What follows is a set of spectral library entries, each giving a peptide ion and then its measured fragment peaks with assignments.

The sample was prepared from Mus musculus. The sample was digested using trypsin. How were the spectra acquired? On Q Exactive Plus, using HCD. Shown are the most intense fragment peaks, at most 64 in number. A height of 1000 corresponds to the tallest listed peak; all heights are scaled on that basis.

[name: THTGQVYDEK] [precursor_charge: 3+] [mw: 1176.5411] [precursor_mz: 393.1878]
|m/e|Abund|assignment|
|---:|---:|---:|
|84.04|733|immonium E-H2O|
|84.08|747|immonium K-NH3|
|86.10|686||
|88.04|151|immonium D|
|101.07|290|immonium Q|
|102.06|322|immonium E|
|110.07|856|immonium H|
|116.07|460||
|120.08|164||
|128.11|171||
|129.07|137||
|129.10|846|y1-H2O|
|130.09|396|y1-NH3|
|131.08|100||
|135.04|157||
|136.08|685|immonium Y|
|141.07|126||
|141.10|103||
|147.11|732|y1|
|149.02|116||
|152.07|1000||
|159.08|92||
|166.05|371||
|169.06|100||
|175.12|349||
|181.10|230||
|183.11|137||
|186.09|103||
|187.14|493||
|195.09|140||
|200.14|288||
|204.13|278||
|209.09|229||
|212.10|104||
|218.15|276||
|227.10|122||
|228.13|128||
|239.11|332|b2|
|240.14|118||
|245.08|114||
|246.18|208||
|258.14|242|y2-H2O|
|272.17|276||
|276.15|246|y2|
|290.15|139||
|309.12|168||
|313.15|115||
|317.22|107||
|332.19|242||
|354.14|146||
|360.10|179||
|391.18|174|y3|
|414.20|94||
|431.26|272||
|453.21|115||
|457.25|171||
|490.25|156||
|525.24|183|b5|
|528.28|145||
|542.30|109||
|545.30|129||
|554.24|274|y4|
|572.28|443||
|605.28|427||
//
Certainty: 0.99

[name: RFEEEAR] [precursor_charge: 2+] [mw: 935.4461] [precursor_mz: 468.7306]
|m/e|Abund|assignment|
|---:|---:|---:|
|66.71|73||
|70.07|728||
|72.08|178||
|74.06|126||
|84.04|157|immonium E-H2O|
|84.08|275||
|86.10|1000||
|101.07|63||
|102.06|163|immonium E|
|110.07|417||
|112.05|541||
|112.09|218|immonium R-NH3|
|115.09|94||
|116.07|93||
|129.10|305||
|130.09|128||
|131.12|287||
|133.04|322||
|141.07|81||
|146.06|129||
|147.11|178||
|157.11|122|y1-H2O|
|157.13|67||
|158.09|251|y1-NH3|
|173.13|71||
|175.12|626|y1|
|183.11|78||
|204.08|153||
|221.10|65||
|229.10|127||
|246.13|693||
|246.16|786|y2|
|257.09|93||
|274.12|169||
|288.67|116||
|312.18|77||
|375.20|75|y3|
|405.21|107||
|433.22|78|b3|
|439.21|71||
|440.27|122||
|459.73|114||
|460.22|538|prec-NH3 2+|
|479.20|129||
|504.24|65|y4|
|531.27|63||
|534.26|200||
|550.24|169||
|562.26|152|b4|
|633.28|75|y5|
|646.28|65||
|647.26|72||
|650.32|65||
|651.32|78||
|663.30|547||
|664.29|578||
|674.27|98|b5-NH3|
|691.30|452|b5|
|692.30|95||
|705.34|65||
|734.34|65|a6|
|762.34|97|b6|
|780.35|200|y6|
|823.32|213||
//
Certainty: 0.99

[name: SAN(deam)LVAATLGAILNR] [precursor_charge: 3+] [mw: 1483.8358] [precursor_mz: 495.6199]
|m/e|Abund|assignment|
|---:|---:|---:|
|110.07|146||
|120.08|283||
|129.10|196||
|130.07|44||
|130.09|69||
|131.08|370|a2|
|136.08|113||
|143.12|80|internal VA-CO|
|147.11|96||
|155.08|50||
|157.13|58|internal AI-CO|
|158.09|56|y1-NH3|
|159.08|235|b2|
|171.11|95|internal VA|
|173.13|52||
|175.12|221|y1|
|183.11|49||
|183.15|81||
|185.13|46|internal AI|
|187.14|74||
|197.13|84||
|199.18|78|internal IL-CO|
|201.12|171|internal N(deam)L-CO|
|211.14|47||
|213.16|59|internal LV|
|226.12|80|internal AAT-H2O|
|227.18|45|internal IL|
|228.13|50|internal LN|
|229.12|141|internal N(deam)L|
|242.15|125|internal VAA|
|244.13|52|internal AAT|
|260.20|75||
|263.14|55||
|268.17|50||
|272.13|87|y2-NH3|
|274.10|224|b3|
|289.16|114|y2|
|295.13|48||
|300.16|44|internal AN(deam)L|
|325.19|57||
|328.19|75|internal N(deam)LV|
|382.25|58||
|385.22|52|y3-NH3|
|387.19|109|b4|
|399.21|86||
|402.25|407|y3|
|468.24|49|b5-H2O|
|478.14|52||
|479.23|46||
|486.25|87|b5|
|515.33|262|y4|
|539.28|43|b6-H2O|
|557.29|63|b6|
|586.37|206|y5|
|595.33|109||
|643.39|1000|y6|
|648.40|50||
|711.36|53|b8-H2O|
|756.47|188|y7|
|757.46|50||
|857.53|75|y8|
|928.55|54||
|981.57|52||
|999.58|66||
//
Certainty: 0.99